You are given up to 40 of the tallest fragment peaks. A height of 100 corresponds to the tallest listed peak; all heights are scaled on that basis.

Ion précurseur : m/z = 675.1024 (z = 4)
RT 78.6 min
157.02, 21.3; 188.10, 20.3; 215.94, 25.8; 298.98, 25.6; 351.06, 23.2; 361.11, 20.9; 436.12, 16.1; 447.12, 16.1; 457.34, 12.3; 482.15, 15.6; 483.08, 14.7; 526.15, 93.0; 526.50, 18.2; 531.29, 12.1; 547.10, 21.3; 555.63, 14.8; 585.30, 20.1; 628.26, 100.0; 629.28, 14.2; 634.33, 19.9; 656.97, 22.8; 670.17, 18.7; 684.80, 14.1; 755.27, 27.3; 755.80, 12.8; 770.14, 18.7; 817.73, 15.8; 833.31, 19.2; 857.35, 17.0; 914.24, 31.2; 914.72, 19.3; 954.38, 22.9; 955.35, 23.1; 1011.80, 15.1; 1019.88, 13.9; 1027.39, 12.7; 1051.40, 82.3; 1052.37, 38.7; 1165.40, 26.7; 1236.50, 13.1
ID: NTTIPTKHAQVFSTADDNQPAVTIK
Confidence in the match: 0.90
Mods: none; Calculated mass: 2696.3770 Da; Precursor mass error: +1.3 ppm; Bonds covered: 6 of 24; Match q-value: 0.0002; Protein match: Chaperone protein DnaK (dnaK, Q0K757); Protein's organism: Cupriavidus necator; Order taken from the database: N1-T2, T3-F12, S13-D16, N18-P20, A21-V22, T23-K25
Peak identities: 361.11 (y3 +TIK), 531.29 (y5 +AV), 215.94 (b2 +NT), 670.17 (b12^2), 857.35 (b16^2), 914.24 (b17^2 +D), 298.98 (b3-18), 188.10 (a2), 447.12 (b8^2 or b12^3), 628.26 (y6 or b6)

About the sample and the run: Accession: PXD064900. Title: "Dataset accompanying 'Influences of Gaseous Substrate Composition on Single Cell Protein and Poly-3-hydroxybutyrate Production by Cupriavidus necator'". The sample comes from Cupriavidus necator H16. The protein sample was treated with trypsin for digestion. Instrument for these spectra: Orbitrap Fusion Lumos. Fragments were measured at unit resolution, so match them within 0.5 m/z.